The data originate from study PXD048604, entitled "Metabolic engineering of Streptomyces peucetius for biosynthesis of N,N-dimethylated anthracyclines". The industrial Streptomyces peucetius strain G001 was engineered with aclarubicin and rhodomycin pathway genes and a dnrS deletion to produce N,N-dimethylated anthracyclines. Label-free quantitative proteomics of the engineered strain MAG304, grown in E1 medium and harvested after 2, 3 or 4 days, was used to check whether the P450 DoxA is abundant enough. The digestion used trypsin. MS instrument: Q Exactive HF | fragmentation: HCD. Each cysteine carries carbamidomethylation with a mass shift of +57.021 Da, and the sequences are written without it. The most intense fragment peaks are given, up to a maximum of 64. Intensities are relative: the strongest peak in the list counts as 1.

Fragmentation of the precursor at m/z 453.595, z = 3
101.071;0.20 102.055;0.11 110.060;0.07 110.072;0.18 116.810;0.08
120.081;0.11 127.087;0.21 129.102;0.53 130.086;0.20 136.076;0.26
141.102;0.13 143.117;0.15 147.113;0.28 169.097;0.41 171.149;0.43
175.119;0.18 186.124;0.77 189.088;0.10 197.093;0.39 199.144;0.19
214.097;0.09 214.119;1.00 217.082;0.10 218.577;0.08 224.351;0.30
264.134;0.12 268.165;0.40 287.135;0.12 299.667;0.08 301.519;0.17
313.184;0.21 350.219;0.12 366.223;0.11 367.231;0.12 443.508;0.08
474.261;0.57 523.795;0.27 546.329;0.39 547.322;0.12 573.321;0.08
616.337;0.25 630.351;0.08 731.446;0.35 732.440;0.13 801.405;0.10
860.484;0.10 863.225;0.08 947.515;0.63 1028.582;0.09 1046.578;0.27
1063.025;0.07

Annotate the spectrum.
101.071: Q immonium, 102.055: E immonium, 129.102: y1-H2O, 130.086: y1-NH3, 147.113: y1, 171.149: int VV-CO, 186.124: a2, 189.088: int SE-CO, 197.093: b2-NH3, 199.144: int VV, 214.119: b2, 217.082: int SE, 287.135: int GQT, 313.184: b3, 366.223: y7 2+, 474.261: y9 2+, 523.795: y10 2+, 546.329: y5, 630.351: y12 2+, 731.446: y7, 860.484: y8, 947.515: y9, 1028.582: y10-H2O, 1046.578: y10

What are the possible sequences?
VNVVSEGKGQTLK
Match confidence: 99%

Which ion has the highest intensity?
The peak at m/z 214.119 is assigned to b2, which represents the first 2 residues (VN), charge 1+.

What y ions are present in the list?
y1, y5, y7, y8, y9, y10 and y12.

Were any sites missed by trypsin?
Count: 1. Location: after K8.